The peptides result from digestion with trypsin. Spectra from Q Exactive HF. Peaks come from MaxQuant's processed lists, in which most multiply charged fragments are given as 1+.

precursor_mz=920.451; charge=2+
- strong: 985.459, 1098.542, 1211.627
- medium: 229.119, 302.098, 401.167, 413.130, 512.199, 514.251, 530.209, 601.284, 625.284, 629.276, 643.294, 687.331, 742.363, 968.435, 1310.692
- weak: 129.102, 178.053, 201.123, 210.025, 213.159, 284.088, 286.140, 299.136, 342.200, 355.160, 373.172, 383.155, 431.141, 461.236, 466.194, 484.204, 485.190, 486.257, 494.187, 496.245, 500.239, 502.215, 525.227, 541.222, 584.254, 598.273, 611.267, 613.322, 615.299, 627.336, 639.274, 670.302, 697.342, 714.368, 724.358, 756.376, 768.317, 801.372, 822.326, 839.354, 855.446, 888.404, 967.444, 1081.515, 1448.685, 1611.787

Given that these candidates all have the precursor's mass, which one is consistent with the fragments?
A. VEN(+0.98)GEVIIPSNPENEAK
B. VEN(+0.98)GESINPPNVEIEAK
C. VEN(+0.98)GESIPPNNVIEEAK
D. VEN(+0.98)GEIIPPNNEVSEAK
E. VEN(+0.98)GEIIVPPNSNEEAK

VEN(+0.98)GEVIIPSNPENEAK, candidate A. Matching b and y ions: 15 for A, 5 for B, 5 for C, 7 for D and 10 for E.

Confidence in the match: fairly high, 95%
Assignments: y4 at 461.24, y6 at 687.33, y7 at 801.37, y8 at 888.40, y9 at 985.46, y10 at 1098.54, y11 at 1211.63, y12 at 1310.69, y15 at 1611.79, b2 at 229.12, b4 at 401.17, b5 at 530.21, b6 at 629.28, b7 at 742.36, b8 at 855.45, y1-H2O at 129.10, y6-NH3 at 670.30, y9-H2O at 967.44, y9-NH3 at 968.44, y10-NH3 at 1081.52, b4-H2O at 383.16, b5-H2O at 512.20, b6-H2O at 611.27, b7-H2O at 724.36, a2 at 201.12, a4 at 373.17, a5 at 502.22, a6 at 601.28, a7 at 714.37, internal-VI at 213.16, internal-EN(+0.98)G-H2O at 284.09, internal-GEV at 286.14, internal-PSN at 299.14, internal-EN(+0.98)G at 302.10, internal-EVI at 342.20, internal-EN(+0.98)GE at 431.14, internal-PSNPE at 525.23, internal-PENEA at 541.22, internal-PSNPEN at 639.27